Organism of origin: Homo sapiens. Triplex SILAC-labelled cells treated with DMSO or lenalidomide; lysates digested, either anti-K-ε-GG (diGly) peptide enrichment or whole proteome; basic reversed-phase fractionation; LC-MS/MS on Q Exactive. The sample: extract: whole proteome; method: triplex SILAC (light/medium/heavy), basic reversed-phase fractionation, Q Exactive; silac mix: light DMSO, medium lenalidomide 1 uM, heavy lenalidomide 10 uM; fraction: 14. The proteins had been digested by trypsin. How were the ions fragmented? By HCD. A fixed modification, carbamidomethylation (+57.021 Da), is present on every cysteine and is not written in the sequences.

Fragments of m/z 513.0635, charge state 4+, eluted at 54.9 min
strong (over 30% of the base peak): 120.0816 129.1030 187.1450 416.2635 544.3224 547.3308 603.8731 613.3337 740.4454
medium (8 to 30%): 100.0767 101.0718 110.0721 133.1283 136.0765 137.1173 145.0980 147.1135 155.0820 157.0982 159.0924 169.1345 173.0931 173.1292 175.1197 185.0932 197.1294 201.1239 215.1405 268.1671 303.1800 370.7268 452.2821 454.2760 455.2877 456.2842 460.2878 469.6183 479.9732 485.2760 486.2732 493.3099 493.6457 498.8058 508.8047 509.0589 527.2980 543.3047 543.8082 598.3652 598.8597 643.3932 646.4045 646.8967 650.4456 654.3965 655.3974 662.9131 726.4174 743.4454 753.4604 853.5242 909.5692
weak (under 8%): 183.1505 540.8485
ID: VERVEIKDVKLPVQLQR
ID confidence: 99%
Close rivals: n/a
Modified residues: none
Elemental formula: C91H161N27O26
Bond coverage: 11 of 16
Order not fixed by the main ion series: V1-E5, V9-K10
What each peak is:
544.3224	y4
613.3337	b5
740.4454	y6
416.2635	y3
726.4174	b6
598.8597	b10^2+
655.3974	b11^2+
370.7268	y6^2+
598.3652	y10^2+
643.3932	y5
303.1800	y2
201.1239	a2
456.2842	int. IKDV
175.1197	y1
508.8047	precursor-NH3^4+
853.5242	y7
527.2980	y4-NH3
101.0718	Q immonium
485.2760	b8^2+
469.6183	b12^3+
509.0589	precursor-NH3^4+ 13C
753.4604	b13^2+
540.8485	y9^2+